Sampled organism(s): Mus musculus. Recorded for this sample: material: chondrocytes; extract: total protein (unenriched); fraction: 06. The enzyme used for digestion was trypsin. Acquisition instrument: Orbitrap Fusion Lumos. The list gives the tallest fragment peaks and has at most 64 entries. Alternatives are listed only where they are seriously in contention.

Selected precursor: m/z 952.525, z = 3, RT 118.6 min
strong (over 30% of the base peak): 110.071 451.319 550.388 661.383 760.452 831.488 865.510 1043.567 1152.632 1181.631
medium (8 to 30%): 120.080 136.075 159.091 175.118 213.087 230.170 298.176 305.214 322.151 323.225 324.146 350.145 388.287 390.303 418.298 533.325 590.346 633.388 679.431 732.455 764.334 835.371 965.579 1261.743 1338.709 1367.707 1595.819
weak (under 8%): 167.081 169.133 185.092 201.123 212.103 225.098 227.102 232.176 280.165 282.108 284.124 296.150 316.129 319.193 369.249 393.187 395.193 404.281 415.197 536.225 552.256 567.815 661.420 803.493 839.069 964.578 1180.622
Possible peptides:
#1 [+304.2071]-IDGAVAPDHWLDPSIVWEVK[+304.2071] - secure
PTMs: a TMTpro tag on the N-terminus and a TMTpro tag on K20; Chemical formula: C121[13C]14H205N27[15N]4O36; Matched intensity: 74%; Cleavages seen: 14 of 19; Measured neutral mass: 2854.553 Da; Stretches of unproven order: P7-D8, W10-D12, P13-I15
Interpreted peaks: b6 = 831.488; y1 = 451.319; b5 = 760.452; b4 = 661.383; b8 = 1043.567; H immonium = 110.071; y4 = 865.510; y2 = 550.388; a9 = 1152.632; b2 = 533.325; b1 = 418.298; y3 = 679.431; b3 = 590.346; internal PDHWLD = 764.334; internal PDH = 350.145; y8 = 1261.743; whole tag = 305.214; a5 = 732.455; W immonium = 159.091; a1 = 390.303; internal PD = 213.087; a4 = 633.388; internal HW = 324.146; internal PSI = 298.176; internal PSI-H2O = 280.165; internal HW-CO = 296.150; internal DHWL = 552.256; internal PS = 185.092; internal APD = 284.124; y5 = 964.578; b9 = 1180.622; y3-H2O = 661.420; internal PDHW = 536.225; internal WLD = 415.197; internal PS-H2O = 167.081; a6 = 803.493; internal SI = 201.123; internal WE = 316.129